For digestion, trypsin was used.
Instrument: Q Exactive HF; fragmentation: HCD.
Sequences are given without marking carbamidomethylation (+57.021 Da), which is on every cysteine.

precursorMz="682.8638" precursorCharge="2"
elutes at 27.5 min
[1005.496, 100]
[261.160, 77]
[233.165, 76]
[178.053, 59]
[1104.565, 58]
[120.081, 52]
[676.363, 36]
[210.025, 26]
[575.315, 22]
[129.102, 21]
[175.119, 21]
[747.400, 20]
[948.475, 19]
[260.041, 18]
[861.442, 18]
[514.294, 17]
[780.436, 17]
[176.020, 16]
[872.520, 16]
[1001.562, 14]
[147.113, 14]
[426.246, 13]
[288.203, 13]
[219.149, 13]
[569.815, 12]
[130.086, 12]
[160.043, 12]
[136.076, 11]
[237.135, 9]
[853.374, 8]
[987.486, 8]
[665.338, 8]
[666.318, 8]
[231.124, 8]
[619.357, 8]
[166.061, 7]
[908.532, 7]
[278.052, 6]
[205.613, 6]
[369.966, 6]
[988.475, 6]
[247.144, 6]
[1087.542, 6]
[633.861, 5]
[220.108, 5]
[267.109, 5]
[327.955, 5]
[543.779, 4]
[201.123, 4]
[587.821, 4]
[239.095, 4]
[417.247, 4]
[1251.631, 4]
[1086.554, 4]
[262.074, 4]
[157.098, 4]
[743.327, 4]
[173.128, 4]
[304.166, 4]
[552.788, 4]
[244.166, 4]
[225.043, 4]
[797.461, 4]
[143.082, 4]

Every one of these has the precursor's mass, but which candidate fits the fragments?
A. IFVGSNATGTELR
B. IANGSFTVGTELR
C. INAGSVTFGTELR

A; IFVGSNATGTELR.

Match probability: 99%
Marked peaks: 1005.496 = y(10); 261.160 = b(2); 233.165 = a(2); 1104.565 = y(11); 120.081 = imm(F); 676.363 = y(6); 575.315 = y(5); 129.102 = int. VG-CO; 175.119 = y(1); 747.400 = y(7); 948.475 = b(10); 861.442 = y(8); 288.203 = y(2); 219.149 = int. FV-CO; 987.486 = y(10)-H2O; 988.475 = y(10)-NH3; 247.144 = int. FV; 1087.542 = y(11)-NH3; 543.779 = y(11)-H2O++; 417.247 = b(4); 1251.631 = y(12); 1086.554 = y(11)-H2O; 157.098 = int. VG; 304.166 = int. FVG; 552.788 = y(11)++